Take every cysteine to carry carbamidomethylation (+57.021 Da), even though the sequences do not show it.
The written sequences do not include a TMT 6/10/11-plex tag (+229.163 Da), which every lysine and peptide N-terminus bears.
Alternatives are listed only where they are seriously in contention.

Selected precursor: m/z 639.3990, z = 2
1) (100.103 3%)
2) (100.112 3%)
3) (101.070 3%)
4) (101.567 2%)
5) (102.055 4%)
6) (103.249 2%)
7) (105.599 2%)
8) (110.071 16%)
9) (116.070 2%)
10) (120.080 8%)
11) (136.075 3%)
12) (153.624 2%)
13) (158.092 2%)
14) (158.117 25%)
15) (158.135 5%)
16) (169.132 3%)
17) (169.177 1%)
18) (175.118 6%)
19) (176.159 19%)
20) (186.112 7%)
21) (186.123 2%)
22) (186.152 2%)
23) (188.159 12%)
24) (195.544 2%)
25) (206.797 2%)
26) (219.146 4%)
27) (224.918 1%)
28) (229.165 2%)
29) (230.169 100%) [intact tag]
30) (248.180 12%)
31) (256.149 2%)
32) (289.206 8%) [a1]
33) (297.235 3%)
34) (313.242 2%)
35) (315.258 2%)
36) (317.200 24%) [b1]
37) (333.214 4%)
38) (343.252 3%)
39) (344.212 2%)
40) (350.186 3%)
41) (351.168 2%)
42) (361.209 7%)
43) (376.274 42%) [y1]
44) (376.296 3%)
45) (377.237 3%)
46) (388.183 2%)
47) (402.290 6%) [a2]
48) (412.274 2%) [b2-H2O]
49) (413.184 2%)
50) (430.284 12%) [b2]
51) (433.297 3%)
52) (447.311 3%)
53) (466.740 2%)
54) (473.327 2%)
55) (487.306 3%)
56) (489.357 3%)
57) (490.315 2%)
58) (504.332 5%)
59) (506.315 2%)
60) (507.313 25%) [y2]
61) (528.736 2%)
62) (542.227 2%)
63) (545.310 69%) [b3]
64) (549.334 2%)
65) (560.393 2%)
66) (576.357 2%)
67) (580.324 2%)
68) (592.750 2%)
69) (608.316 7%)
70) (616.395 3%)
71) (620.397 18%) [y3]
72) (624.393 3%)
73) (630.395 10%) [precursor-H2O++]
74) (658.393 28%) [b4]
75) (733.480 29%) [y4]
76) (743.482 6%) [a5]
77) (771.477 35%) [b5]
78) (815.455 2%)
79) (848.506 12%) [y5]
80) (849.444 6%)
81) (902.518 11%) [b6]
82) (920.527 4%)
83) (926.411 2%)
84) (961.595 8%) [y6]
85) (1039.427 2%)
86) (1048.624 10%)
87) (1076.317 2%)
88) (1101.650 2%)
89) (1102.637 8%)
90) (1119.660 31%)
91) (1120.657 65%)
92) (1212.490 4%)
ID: SLDLLMK, 99%
Formula: C52[13C]8H106N10[15N]2O15S
Mass error: +0.3 ppm
Precursor neutral mass: 1276.783 Da

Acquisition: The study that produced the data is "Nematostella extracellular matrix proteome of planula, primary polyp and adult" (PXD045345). organism=Nematostella vectensis. Conditions of this sample: material: decellularized mesoglea (extracellular matrix). The enzyme used for digestion was trypsin. These spectra were measured on Q Exactive.